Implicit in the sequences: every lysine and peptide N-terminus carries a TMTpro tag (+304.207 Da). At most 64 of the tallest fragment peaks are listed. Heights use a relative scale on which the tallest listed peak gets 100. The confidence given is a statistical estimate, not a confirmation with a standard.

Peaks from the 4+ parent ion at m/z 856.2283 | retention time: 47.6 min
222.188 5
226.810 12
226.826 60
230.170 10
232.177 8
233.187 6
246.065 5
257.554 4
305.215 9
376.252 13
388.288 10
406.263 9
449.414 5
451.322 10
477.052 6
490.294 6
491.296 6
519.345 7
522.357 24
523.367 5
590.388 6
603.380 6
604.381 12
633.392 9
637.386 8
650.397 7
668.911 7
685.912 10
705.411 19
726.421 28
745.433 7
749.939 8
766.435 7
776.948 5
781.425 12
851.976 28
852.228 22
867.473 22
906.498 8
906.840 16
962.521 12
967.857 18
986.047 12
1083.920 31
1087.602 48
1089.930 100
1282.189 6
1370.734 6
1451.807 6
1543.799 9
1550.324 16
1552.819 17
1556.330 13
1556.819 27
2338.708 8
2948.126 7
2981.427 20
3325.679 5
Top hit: TIADKQADTNQEQAKTEDAK, probability 0.99
Mods: only the fixed ones | Molecular formula: C121[13C]28H249N31[15N]8O50 | Precursor mass error: -0.1 ppm | Matched intensity: 35% | Bonds covered: 16 of 19 | Precursor neutral mass: 3420.884 Da
Assigned peaks: tag ion (305.215); b1 (406.263); y1 (451.322); b2 (519.345); y2 (522.357); b3 (590.388); b6++ (633.392); y3 (637.386); y6++ (650.397); b7++ (668.911); y7++ (685.912); b4 (705.411); b8++ (726.421); y8++ (749.939); y4 (766.435); b9++ (776.948); precursor-NH3++++ (851.976); precursor-NH3++++ iso1 (852.228); y5 (867.473); y16+++ (906.498); y16+++ iso1 (906.840); b12++ (962.521); y12++ (986.047)

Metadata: Proteins were subjected to digestion with trypsin. Run on Orbitrap Fusion Lumos.